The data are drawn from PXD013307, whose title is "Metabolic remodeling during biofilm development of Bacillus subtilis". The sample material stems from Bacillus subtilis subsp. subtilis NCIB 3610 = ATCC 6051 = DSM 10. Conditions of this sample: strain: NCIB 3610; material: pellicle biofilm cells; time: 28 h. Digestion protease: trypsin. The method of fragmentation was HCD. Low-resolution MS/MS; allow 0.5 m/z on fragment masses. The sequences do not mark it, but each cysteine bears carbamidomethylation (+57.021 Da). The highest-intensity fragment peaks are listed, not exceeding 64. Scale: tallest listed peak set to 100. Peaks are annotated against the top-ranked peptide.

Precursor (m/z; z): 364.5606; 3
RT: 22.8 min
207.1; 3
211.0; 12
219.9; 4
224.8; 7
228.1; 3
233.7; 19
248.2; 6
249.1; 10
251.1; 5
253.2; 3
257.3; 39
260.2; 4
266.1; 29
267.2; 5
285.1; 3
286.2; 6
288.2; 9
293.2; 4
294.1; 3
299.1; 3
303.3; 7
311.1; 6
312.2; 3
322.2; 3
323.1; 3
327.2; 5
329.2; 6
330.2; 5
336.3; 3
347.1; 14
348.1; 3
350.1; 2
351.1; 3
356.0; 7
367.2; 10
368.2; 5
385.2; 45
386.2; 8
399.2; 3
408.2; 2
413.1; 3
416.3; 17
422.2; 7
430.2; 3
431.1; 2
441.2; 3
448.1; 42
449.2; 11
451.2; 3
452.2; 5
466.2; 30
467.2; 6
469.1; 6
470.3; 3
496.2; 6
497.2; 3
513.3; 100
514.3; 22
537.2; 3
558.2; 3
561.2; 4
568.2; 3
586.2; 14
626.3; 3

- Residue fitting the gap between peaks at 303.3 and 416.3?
  A residue mass of 113.1, that of leucine or isoleucine (L/I), matches the observed gap of 113.0.

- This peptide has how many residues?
  A total of 9 residues.

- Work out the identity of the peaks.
  303.3 y2+, 416.3 y3+, 513.3 y4+, 257.3 y4++, 266.1 b2+, 466.2 b4+, 233.7 b4++, 249.1 b2-NH3+, 347.1 b3-H2O+, 467.2 b4+ 13C, 514.3 y4+ 13C

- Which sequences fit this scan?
  HQVTIPLRK
Conf.: 0.99

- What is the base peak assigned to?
  Identity of m/z 513.3: y4+ - the last 4 residues (PLRK), charge 1+.